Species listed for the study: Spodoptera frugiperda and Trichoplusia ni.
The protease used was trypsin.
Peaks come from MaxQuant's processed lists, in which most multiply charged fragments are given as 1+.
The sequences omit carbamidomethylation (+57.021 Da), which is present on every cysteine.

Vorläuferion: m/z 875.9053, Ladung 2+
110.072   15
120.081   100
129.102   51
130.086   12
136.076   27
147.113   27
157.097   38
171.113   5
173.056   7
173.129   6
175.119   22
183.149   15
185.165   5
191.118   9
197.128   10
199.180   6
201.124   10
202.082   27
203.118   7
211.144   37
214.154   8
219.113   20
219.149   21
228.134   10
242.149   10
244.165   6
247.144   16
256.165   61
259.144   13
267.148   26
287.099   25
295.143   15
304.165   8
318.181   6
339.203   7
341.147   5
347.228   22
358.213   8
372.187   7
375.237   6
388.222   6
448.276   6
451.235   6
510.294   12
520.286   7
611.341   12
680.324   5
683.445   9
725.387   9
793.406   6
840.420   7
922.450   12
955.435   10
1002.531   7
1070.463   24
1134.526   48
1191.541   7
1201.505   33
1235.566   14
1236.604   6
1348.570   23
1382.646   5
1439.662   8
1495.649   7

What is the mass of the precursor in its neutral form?
Taking the proton mass 1.00728 off the m/z and then multiplying by 2 gives 1749.796 Da.

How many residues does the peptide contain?
15 residues in total.

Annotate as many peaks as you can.
147.113  y1
347.228  y3
510.294  y4
611.341  y5
725.387  y6
955.435  y8
1070.463  y9
1201.505  y10
1348.570  y11
1495.649  y12
157.097  b2
256.165  b3
130.086  y1-NH3
129.102  a2
173.129  int(SL-CO)
201.124  int(SL)
219.149  int(VF-CO)
247.144  int(VF)
267.148  int(FF-CO)
295.143  int(FF)
120.081  immonium F
136.076  immonium Y

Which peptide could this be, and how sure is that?
GVVFFMDDDNTYSLK
How sure: 99%

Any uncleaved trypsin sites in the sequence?
The peptide contains none.